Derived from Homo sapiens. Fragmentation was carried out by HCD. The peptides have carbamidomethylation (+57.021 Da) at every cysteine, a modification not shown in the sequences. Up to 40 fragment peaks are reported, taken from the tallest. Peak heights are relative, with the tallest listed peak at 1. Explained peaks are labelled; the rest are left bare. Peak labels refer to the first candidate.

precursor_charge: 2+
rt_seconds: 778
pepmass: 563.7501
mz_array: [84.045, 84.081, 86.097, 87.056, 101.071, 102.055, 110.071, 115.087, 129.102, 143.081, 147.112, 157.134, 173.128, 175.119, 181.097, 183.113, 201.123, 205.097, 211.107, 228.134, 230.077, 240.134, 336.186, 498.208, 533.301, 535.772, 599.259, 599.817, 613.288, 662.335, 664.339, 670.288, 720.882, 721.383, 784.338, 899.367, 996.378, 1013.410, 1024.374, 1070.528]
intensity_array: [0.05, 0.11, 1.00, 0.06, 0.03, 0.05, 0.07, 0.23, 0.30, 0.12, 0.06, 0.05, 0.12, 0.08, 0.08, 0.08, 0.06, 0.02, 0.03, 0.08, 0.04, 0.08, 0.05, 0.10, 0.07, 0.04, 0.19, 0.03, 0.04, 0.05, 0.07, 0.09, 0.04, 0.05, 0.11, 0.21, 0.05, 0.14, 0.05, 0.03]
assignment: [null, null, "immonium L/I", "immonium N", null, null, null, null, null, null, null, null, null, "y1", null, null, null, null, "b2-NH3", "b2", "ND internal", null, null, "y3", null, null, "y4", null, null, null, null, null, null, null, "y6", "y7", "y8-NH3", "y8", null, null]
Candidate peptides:
  INDNATYCR | 99%
Modifications: only the fixed ones
Calculated mass: 1125.4873 Da
Intensity explained: 50%
Cleavages seen: 6 of 8
From protein: Nucleolar protein 56 (NOP56, O00567)
Location: 204-212